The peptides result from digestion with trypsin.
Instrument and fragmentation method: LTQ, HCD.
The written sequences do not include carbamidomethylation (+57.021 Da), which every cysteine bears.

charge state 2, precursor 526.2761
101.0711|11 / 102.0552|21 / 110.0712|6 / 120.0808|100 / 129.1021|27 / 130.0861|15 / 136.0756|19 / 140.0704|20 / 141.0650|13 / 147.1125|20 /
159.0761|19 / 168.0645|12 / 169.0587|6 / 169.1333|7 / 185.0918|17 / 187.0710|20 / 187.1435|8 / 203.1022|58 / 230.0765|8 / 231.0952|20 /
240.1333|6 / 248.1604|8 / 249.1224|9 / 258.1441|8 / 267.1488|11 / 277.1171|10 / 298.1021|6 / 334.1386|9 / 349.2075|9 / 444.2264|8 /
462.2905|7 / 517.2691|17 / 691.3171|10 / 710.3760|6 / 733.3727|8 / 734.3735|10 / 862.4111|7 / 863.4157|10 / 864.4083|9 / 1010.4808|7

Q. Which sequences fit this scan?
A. QGEFQLTTK
Confidence: 0.99

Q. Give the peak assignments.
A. F immonium = 120.0808; y1-H2O = 129.1021; E immonium = 102.0552; y1 = 147.1125; p-H2O²⁺ = 517.2691; y1-NH3 = 130.0861; a1 = 101.0711; y3 = 349.2075; internal GEF = 334.1386; y2 = 248.1604; y4 = 462.2905; b3-NH3 = 298.1021; b2-NH3 = 169.0587

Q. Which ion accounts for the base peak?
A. The ion observed at m/z 120.0808 is F immonium. It represents the immonium ion of phenylalanine.